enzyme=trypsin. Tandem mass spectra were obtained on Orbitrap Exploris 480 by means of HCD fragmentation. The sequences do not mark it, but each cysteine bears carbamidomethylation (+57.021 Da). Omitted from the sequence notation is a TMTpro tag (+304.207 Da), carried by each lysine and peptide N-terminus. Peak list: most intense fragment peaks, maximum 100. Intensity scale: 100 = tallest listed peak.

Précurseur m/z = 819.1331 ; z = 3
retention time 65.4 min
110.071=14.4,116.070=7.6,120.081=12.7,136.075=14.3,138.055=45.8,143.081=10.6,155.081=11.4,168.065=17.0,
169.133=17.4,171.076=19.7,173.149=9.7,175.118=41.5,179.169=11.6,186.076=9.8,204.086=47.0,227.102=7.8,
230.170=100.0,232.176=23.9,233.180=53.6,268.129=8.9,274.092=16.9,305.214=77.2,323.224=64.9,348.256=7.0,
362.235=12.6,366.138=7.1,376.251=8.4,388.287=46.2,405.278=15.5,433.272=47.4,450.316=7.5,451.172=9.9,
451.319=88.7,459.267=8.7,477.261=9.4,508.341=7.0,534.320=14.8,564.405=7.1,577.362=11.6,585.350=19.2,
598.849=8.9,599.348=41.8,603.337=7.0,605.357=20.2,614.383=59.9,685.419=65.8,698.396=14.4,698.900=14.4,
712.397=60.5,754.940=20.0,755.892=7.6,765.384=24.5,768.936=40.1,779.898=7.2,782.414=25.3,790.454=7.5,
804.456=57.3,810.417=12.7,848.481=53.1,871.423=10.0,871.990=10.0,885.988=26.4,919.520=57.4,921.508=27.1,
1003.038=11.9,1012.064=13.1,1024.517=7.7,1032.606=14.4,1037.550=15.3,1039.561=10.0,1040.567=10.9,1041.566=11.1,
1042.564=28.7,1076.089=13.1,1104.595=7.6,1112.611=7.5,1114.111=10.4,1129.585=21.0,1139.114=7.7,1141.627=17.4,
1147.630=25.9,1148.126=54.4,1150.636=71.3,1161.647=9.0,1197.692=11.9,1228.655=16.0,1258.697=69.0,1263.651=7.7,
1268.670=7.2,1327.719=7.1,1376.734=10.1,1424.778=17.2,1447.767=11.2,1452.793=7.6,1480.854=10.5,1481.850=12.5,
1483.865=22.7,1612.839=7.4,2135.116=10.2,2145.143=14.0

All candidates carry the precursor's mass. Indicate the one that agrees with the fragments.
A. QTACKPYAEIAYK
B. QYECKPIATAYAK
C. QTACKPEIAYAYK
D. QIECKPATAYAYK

Option C. Totals of matched b and y ions: 15 for A, 6 for B, 21 for C and 12 for D.

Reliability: very high, 99%
Fragment matches: y1 = 451.319; y2 = 614.383; y3 = 685.419; y4 = 848.481; y5 = 919.520; y6 = 1032.606; y7 = 1161.647; y8 = 1258.697; y12^2 = 1012.064; b1 = 433.272; b2 = 534.320; b3 = 605.357; b4 = 765.384; b5 = 1197.692; b5^2 = 599.348; b7^2 = 712.397; b8^2 = 768.936; b9^2 = 804.456; b10^2 = 885.988; b11^2 = 921.508; b12^2 = 1003.038; a1 = 405.278; a3 = 577.362; immonium Y = 136.075; cleaved tag = 305.214